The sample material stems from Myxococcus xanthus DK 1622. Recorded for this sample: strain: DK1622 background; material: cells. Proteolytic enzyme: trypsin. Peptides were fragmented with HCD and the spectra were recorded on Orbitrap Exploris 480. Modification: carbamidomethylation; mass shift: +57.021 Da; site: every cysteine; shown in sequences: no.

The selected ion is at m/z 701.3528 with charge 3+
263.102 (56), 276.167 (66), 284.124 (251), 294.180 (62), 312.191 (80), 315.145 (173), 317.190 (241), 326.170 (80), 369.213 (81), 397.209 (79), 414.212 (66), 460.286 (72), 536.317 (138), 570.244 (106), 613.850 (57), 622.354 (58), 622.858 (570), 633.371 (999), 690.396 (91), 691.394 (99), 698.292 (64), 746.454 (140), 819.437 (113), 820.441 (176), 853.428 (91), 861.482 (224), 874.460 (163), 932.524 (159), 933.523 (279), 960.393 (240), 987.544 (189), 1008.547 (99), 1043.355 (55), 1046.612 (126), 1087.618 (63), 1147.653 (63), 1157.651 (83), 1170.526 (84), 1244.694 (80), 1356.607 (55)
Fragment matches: 536.317 [y4] | 633.371 [y5] | 317.190 [y5^2+] | 746.454 [y6] | 861.482 [y7] | 1008.547 [y8] | 853.428 [y14^2+] | 284.124 [b3] | 397.209 [b4] | 1356.607 [b12] | 369.213 [a4] | 294.180 [int. IPT-18] | 312.191 [int. IPT] | 326.170 [int. PLD] | 570.244 [int. PLDED]
Proposed peptide: DAPLPLDEDQFDIPTFLR (strong, 90%)
Formula: C96H144N22O31
Monoisotopic mass: 2101.0368 Da
Precursor mass error: -0.1 ppm
Intensity explained: 46%
Bonds covered: 7 of 17
Protein: Cell division protein FtsZ (ftsZ, Q1D0T7)
Likely co-fragmented peptide: GVPTILEMVALTR (2+, m/z 700.40): 276.167 [y2] | 460.286 [y4] | 690.396 [y6] | 819.437 [y7] | 932.524 [y8]